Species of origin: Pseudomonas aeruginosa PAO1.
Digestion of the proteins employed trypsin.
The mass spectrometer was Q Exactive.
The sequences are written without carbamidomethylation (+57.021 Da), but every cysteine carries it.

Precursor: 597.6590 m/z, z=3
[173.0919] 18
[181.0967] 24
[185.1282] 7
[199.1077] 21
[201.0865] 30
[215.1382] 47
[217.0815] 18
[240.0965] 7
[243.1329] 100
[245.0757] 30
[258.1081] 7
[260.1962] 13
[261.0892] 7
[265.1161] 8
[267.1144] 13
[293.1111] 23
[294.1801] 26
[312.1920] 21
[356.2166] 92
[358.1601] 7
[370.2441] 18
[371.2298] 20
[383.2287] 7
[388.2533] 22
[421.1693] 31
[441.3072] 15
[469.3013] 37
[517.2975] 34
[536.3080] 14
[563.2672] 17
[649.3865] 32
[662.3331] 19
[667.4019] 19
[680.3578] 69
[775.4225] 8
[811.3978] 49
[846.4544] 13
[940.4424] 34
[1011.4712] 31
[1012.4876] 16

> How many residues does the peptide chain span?
The peptide has 15 residues.

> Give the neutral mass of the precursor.
First m/z − 1.00728, then × 3: 1789.955 Da.

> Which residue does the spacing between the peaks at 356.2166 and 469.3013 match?
Delta = 113.0847; match: leucine or isoleucine (L/I) (residue mass 113.0841).

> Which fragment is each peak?
173.0919 -> int AE-CO; 181.0967 -> int PT-H2O; 185.1282 -> int IA; 199.1077 -> int PT; 201.0865 -> int AE; 215.1382 -> a2+; 240.0965 -> int EQ-H2O; 243.1329 -> b2+; 258.1081 -> int EQ; 260.1962 -> y2+; 261.0892 -> int EM; 265.1161 -> int YE-CO; 293.1111 -> int YE; 294.1801 -> int LPT-H2O; 312.1920 -> int LPT; 356.2166 -> b3+; 370.2441 -> y3-H2O+; 371.2298 -> y3-NH3+; 383.2287 -> int PTIA; 388.2533 -> y3+; 421.1693 -> int YEQ; 441.3072 -> a4+; 469.3013 -> b4+; 517.2975 -> y4+; 649.3865 -> b6-H2O+; 667.4019 -> b6+; 680.3578 -> y5+; 811.3978 -> y6+; 940.4424 -> y7+; 1011.4712 -> y8+

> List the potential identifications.
LELLPTIAEMYEQLK
Est. probability: 99%
Probable co-eluting peptide: DELLAEFQALVADTEK, charge 3, m/z 597.97; its peaks: 245.0757 -> b2+; 358.1601 -> b3+; 563.2672 -> y5+; 662.3331 -> y6+; 846.4544 -> y8+